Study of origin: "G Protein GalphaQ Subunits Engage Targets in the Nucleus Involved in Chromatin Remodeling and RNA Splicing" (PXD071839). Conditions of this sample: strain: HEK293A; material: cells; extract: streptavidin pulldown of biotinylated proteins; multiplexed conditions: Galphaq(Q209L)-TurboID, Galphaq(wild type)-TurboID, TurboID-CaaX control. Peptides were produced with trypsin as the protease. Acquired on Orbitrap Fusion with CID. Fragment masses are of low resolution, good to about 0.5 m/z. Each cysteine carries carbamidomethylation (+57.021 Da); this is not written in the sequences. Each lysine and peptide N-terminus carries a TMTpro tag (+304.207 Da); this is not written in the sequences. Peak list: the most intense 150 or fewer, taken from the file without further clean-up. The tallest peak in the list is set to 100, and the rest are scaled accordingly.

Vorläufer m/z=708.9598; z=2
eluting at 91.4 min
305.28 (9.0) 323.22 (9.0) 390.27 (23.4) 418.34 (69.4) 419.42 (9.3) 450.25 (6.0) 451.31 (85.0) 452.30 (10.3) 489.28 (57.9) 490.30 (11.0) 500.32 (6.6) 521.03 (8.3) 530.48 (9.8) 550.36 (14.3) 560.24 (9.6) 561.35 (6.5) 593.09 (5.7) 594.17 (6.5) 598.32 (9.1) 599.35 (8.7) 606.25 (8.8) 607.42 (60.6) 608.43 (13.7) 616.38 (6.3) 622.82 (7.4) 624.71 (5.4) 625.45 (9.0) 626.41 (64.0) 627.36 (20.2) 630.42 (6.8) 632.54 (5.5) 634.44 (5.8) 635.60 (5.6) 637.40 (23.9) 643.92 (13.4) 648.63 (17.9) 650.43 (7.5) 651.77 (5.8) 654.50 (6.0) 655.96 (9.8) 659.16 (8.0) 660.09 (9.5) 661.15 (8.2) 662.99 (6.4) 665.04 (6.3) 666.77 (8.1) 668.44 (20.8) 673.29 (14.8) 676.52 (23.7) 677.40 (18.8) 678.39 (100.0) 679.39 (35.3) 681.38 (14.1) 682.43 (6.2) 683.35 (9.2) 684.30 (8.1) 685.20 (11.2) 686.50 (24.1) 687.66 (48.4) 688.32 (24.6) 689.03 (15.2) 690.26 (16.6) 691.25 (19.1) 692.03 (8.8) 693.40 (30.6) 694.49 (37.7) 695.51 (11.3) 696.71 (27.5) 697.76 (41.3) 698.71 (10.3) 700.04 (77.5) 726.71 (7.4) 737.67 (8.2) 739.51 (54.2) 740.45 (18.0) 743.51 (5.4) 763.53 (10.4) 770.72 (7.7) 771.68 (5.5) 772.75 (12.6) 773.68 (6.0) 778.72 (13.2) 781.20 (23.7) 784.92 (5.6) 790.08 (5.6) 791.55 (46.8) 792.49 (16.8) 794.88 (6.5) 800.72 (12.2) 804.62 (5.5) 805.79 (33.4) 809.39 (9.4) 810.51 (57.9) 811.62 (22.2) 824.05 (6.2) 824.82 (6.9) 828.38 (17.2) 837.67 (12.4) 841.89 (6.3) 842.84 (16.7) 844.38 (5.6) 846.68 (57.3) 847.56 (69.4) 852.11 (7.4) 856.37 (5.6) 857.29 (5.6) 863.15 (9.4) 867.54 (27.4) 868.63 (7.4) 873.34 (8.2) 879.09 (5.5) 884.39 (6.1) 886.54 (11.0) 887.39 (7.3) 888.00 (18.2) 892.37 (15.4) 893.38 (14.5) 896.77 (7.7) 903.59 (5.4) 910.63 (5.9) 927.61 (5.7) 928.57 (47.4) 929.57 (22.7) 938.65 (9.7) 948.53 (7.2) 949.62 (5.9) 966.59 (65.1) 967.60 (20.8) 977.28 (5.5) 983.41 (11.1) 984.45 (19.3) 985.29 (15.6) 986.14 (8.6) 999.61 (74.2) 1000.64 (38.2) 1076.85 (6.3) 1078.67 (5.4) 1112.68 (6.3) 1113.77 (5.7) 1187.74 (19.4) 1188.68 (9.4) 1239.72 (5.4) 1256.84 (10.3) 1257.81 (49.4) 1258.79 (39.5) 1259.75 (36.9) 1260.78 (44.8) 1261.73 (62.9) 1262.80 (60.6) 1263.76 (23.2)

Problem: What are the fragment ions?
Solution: a1 = 390.27; b1 = 418.34; b1 iso1 = 419.42; y1 = 451.31; y1 iso1 = 452.30; b2 = 489.28; b2 iso1 = 490.30; y7(2+) = 500.32; y2 = 550.36; a3 = 598.32; y3 = 607.42; b3 = 626.41; b3 iso1 = 627.36; y4 = 678.39; y4 iso1 = 679.39; prec-H2O(2+) = 700.04; b4 = 739.51; b4 iso1 = 740.45; y5 = 791.55; b5 = 810.51; b5 iso1 = 811.62; b6 = 867.54; b6 iso1 = 868.63; y6 = 928.57; y6 iso1 = 929.57; b7-H2O = 948.53; b7 = 966.59; b7 iso1 = 967.60; y7 = 999.61; y7 iso1 = 1000.64

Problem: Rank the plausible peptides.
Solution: IAHLAGVK (confidence 99%)

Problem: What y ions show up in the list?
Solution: y1, y2, y3, y4, y5, y6 and y7.